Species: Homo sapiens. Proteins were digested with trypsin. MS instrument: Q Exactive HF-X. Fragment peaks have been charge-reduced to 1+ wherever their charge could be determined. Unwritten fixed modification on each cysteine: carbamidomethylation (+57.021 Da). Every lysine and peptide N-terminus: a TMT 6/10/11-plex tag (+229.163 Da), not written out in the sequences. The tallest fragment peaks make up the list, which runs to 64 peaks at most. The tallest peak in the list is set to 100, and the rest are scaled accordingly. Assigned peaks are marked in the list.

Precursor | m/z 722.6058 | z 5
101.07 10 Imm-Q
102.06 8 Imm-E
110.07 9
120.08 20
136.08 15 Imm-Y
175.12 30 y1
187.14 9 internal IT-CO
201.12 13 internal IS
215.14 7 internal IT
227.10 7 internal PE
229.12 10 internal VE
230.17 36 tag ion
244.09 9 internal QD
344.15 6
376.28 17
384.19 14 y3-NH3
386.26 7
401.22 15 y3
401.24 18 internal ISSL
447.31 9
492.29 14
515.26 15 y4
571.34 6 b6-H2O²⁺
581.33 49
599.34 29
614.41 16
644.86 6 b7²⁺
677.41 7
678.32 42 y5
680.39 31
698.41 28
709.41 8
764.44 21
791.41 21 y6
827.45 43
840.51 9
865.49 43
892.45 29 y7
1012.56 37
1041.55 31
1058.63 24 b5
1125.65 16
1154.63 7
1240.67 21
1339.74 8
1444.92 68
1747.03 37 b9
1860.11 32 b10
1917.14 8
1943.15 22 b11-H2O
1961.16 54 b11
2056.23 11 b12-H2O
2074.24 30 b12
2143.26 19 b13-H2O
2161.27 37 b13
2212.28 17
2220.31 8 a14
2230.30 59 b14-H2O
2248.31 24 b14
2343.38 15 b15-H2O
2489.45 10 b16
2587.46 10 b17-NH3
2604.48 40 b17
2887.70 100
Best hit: KVEQDTETKITISSLQDLTLYNPER
ID confidence: very strong
Alternatives: n/a
Modified residues: only the fixed ones | Chemical formula: C150[13C]12H269N36[15N]3O52 | Precursor error: +0.2 ppm | Backbone bonds with an ion: 16 of 24 | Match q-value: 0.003 | Source protein: Insulin-like growth factor 2 mRNA-binding protein 1 (IGF2BP1, Q9NZI8) | Protein positions: 301-325 | Observed mass: 3607.993 Da | Residues the ladder does not order: K1-D5, T6-E7, T8-K9, L15-Q16, P23-E24